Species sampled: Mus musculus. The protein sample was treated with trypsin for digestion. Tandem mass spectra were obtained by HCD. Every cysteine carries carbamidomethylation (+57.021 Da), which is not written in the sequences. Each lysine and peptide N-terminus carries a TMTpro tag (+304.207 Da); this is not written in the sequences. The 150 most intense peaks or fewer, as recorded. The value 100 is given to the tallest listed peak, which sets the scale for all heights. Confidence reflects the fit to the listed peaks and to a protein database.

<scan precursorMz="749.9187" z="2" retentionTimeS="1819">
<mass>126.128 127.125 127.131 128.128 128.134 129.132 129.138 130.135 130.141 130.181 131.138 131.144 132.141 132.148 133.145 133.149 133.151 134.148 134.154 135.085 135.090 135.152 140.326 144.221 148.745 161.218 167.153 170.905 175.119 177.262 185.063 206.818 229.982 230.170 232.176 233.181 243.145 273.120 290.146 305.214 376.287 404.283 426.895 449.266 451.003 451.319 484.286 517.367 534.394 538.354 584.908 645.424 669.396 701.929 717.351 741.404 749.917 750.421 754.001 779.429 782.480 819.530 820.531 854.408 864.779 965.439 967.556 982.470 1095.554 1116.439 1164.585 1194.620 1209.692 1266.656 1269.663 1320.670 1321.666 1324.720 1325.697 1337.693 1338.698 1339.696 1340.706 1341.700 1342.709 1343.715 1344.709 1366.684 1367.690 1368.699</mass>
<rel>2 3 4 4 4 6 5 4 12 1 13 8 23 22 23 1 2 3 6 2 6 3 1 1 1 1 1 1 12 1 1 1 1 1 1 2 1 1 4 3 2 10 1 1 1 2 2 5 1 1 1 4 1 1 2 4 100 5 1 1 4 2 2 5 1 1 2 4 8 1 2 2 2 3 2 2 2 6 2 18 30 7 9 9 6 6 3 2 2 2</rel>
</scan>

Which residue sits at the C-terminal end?
R, that is, arginine.

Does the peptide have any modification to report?
No, nothing to report.

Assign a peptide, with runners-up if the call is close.
VIQHNALEDR (high, 99%)

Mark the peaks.
126.128 -> tag reporter, 127.125 -> tag reporter, 127.131 -> tag reporter, 128.128 -> tag reporter, 128.134 -> tag reporter, 129.132 -> tag reporter, 129.138 -> tag reporter, 130.135 -> tag reporter, 130.141 -> tag reporter, 131.138 -> tag reporter, 131.144 -> tag reporter, 132.141 -> tag reporter, 132.148 -> tag reporter, 133.145 -> tag reporter, 133.149 -> tag reporter, 133.151 -> tag reporter, 134.148 -> tag reporter, 134.154 -> tag reporter, 135.152 -> tag reporter, 175.119 -> y1, 273.120 -> y2-NH3, 290.146 -> y2, 305.214 -> intact tag, 376.287 -> a1, 404.283 -> b1, 484.286 -> b6²⁺, 517.367 -> b2, 645.424 -> b3, 717.351 -> y6, 741.404 -> precursor-NH3²⁺, 749.917 -> precursor²⁺, 750.421 -> precursor²⁺+i, 782.480 -> b4, 854.408 -> y7, 965.439 -> y8-NH3, 967.556 -> b6, 982.470 -> y8, 1095.554 -> y9, 1209.692 -> b8, 1324.720 -> b9

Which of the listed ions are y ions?
y1, y2, y6, y7, y8 and y9.

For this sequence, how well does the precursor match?
The mass error is +0.3 ppm, as the calculated m/z is 749.9185.

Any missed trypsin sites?
None.